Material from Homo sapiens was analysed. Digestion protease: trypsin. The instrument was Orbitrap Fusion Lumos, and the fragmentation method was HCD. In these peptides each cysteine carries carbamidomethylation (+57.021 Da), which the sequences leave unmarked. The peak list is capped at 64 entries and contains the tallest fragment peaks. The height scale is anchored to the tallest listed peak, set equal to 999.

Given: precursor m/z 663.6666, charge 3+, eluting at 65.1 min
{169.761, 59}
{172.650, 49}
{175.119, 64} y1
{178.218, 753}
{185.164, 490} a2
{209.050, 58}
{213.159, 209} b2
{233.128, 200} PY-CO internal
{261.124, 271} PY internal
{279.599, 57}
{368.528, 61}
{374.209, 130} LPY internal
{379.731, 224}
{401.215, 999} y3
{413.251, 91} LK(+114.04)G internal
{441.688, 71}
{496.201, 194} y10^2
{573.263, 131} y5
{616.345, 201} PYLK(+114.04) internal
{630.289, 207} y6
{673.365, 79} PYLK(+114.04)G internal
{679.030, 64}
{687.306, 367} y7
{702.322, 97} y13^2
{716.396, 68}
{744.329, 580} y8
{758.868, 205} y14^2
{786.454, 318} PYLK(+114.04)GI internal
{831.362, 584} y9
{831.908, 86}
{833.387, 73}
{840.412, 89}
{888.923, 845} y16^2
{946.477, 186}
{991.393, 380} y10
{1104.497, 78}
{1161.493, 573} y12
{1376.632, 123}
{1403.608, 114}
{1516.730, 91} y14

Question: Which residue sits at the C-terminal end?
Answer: Arginine (R)

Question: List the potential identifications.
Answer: VLPYLK(+114.04)GICSGGGGDPER
Match probability: 99%
Also possible: none

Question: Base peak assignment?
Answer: Ion y3 is the peak at m/z 401.215: the last 3 residues (PER), charge 1+.

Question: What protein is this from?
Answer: Tumor necrosis factor receptor superfamily member 10B (TNFRSF10B, O14763), residues 240 to 257.

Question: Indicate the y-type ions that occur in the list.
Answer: y1, y3, y5, y6, y7, y8, y9, y10, y12, y13, y14 and y16.